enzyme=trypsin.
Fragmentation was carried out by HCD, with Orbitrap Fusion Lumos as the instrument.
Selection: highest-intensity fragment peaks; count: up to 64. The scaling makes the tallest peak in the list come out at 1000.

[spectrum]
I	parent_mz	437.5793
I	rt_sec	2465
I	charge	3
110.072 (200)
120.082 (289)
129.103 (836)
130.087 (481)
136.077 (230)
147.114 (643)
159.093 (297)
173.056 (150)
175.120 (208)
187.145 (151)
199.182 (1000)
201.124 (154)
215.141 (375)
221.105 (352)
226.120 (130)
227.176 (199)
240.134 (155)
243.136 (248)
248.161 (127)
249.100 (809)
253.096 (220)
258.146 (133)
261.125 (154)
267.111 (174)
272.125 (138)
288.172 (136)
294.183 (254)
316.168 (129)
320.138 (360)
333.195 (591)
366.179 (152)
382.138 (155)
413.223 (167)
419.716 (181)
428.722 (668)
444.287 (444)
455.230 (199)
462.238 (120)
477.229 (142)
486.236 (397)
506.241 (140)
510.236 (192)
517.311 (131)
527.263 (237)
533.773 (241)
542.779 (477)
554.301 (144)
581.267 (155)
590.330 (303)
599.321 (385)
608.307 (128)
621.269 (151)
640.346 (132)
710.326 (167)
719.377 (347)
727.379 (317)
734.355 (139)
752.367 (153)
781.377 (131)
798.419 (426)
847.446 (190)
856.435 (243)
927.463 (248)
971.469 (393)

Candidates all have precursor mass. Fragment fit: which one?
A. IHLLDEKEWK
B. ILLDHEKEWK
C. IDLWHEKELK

Answer: B

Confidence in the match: secure, 99%
Identified fragments: a2 199.182, y1-H2O 129.103, internal HE-H2O 249.100, y6^2 428.722, y1 147.114, y2 333.195, y1-NH3 130.087, y8^2 542.779, y7^2 486.236, y7 971.469, y9^2 599.321, y5 719.377, y4 590.330, imm W 159.093, y6 856.435, y8-H2O^2 533.773, internal DH 253.096, imm H 110.072, b2 227.176, internal DHEK 510.236, y6-H2O^2 419.716, internal HE 267.111, internal DHE 382.138, internal EK-H2O 240.134, internal LDH 366.179, y7-H2O^2 477.229, internal EK 258.146, y2-NH3 316.168, y3 462.238